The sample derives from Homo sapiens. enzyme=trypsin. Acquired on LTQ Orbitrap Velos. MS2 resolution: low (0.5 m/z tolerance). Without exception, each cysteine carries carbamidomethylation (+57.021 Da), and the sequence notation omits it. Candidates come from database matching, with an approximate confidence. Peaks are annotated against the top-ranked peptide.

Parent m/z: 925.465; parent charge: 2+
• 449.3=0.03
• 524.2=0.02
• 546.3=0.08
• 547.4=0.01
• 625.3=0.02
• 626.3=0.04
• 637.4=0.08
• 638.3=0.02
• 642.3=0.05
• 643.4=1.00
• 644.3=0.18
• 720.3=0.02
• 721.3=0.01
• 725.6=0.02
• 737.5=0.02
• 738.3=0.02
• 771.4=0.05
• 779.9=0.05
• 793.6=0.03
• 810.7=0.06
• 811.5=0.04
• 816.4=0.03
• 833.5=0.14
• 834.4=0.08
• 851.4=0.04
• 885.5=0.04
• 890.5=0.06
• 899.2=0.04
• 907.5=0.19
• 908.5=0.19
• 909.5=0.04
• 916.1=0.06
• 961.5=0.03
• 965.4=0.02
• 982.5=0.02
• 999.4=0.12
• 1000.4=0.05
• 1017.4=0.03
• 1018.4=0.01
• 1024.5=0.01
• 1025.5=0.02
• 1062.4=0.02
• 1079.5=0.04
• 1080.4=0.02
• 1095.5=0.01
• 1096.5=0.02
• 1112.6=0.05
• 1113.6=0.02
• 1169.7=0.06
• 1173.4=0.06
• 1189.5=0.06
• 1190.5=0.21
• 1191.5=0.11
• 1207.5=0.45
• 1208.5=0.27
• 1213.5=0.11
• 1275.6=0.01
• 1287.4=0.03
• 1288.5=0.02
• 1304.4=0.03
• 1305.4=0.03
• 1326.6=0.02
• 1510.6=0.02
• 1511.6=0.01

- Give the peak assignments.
  y4 at 449.3 | y5 +P at 546.3 | y6 +P at 643.4 | y7 +Q at 771.4 | y8 +N at 885.5 | y9 +N at 999.4 | y10 +L at 1112.6 | y11 +T at 1213.5 | y13 2+ +FL at 737.5 | b5 at 637.4 | b7 +TL at 851.4 | b8 +N at 965.4 | b9 +N at 1079.5 | b10 +Q at 1207.5 | y6-NH3 at 626.3 | b7-H2O at 833.5 | b9-NH3 at 1062.4 | b10-H2O at 1189.5 | b10-NH3 at 1190.5 | b11-NH3 at 1287.4 | y5 isotope at 547.4 | b5 isotope at 638.3 | y6 isotope at 644.3 | y9 isotope at 1000.4 | b9 isotope at 1080.4 | y10 isotope at 1113.6 | b10-NH3 isotope at 1191.5 | b10 isotope at 1208.5 | b11-NH3 isotope at 1288.5

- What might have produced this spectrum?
  DFNFLTLNNQPPPGNR(+6), high, 99%